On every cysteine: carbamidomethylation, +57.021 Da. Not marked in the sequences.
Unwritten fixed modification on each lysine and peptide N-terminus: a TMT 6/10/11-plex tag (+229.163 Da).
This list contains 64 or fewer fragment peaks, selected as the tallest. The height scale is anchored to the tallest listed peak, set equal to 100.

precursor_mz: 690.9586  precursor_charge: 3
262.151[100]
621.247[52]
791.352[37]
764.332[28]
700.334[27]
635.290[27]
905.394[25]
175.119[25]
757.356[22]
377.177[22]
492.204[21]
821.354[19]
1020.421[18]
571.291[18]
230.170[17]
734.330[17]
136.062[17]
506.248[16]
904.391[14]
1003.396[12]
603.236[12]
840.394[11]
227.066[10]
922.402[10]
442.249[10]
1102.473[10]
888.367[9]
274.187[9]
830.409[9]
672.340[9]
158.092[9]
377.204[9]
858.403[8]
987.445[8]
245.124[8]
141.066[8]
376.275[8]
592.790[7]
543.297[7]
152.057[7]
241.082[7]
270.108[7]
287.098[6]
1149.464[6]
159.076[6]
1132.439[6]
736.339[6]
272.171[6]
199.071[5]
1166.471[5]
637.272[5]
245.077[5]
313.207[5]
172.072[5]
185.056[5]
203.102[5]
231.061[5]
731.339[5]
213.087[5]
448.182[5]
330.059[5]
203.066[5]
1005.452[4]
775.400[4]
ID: M[Oxidation]EEEGTEDNGLEDDSR (99%)
Precursor error: +0.3 ppm | Bonds covered: 15 of 15 | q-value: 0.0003 | Protein's organism: Homo sapiens | Observed mass: 2069.854 Da | Order taken from the database: none
Labelled peaks: 175.12: y1 | 262.15: y2 | 377.18: y3 | 492.20: y4 | 621.25: y5 | 734.33: y6 | 791.35: y7 | 905.39: y8 | 1020.42: y9 | 1149.46: y10 | 377.20: b1 | 506.25: b2 | 635.29: b3 | 764.33: b4 | 821.35: b5 | 922.40: b6 | 1166.47: b8 | 158.09: y1-NH3 | 245.12: y2-NH3 | 603.24: y5-H2O | 888.37: y8-NH3 | 1003.40: y9-NH3 | 1132.44: y10-NH3 | 442.25: b2-CH4SO | 571.29: b3-CH4SO | 700.33: b4-CH4SO | 757.36: b5-CH4SO | 858.40: b6-CH4SO | 904.39: b6-H2O | 987.45: b7-CH4SO | 1102.47: b8-CH4SO | 736.34: a4 | 141.07: GT-H2O internal | 159.08: GT internal | 172.07: NG internal | 185.06: DS-H2O internal | 203.07: DS internal | 227.07: ED-H2O internal | 231.06: DD internal | 245.08: ED internal | 287.10: DNG internal | 230.17: cleaved tag

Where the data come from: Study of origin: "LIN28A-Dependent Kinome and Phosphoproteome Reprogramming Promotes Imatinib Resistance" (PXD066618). Species: Homo sapiens. Sample conditions: material: cells; medium: IMDM with GlutaMAX and 10% fetal bovine serum; extract: pSer/pThr phosphopeptides (Ti4+-IMAC). The digesting enzyme was trypsin. Instrument = Q Exactive Plus; fragmentation = HCD.